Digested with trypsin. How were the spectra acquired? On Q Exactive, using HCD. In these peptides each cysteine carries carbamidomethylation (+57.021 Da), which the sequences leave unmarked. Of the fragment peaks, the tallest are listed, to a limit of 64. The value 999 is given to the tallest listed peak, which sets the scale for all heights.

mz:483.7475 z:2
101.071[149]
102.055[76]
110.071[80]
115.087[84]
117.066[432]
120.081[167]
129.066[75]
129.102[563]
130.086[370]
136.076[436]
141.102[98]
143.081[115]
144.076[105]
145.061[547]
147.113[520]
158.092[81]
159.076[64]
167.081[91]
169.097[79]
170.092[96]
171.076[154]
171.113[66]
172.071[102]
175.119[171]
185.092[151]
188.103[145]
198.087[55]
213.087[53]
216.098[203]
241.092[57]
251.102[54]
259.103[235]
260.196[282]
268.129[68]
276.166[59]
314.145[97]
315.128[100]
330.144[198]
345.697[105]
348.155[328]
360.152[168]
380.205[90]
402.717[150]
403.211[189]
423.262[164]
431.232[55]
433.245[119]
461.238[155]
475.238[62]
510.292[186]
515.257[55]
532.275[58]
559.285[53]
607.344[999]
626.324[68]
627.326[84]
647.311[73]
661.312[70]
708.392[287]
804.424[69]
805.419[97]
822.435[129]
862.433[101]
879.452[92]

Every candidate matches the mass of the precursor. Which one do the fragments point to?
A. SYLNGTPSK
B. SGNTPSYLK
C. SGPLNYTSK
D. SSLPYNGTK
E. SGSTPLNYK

B, that is, SGNTPSYLK.

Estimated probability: 99%
Fragment annotation: 117.066 [a2] | 129.102 [y1-H2O] | 130.086 [y1-NH3] | 136.076 [imm. Y] | 144.076 [int. GN-CO] | 145.061 [b2] | 147.113 [y1] | 167.081 [int. PS-H2O] | 172.071 [int. GN] | 185.092 [int. PS] | 188.103 [int. NT-CO] | 198.087 [int. NT-H2O] | 216.098 [int. NT] | 241.092 [b3-H2O] | 251.102 [int. SY] | 259.103 [b3] | 260.196 [y2] | 330.144 [int. PSY-H2O] | 345.697 [y6-H2O 2+] | 348.155 [int. PSY] | 360.152 [b4] | 402.717 [y7-H2O 2+] | 403.211 [y7-NH3 2+] | 423.262 [y3] | 461.238 [int. PSYL] | 475.238 [parent-NH3 2+] | 510.292 [y4] | 607.344 [y5] | 708.392 [y6] | 804.424 [y7-H2O] | 822.435 [y7] | 862.433 [y8-NH3] | 879.452 [y8]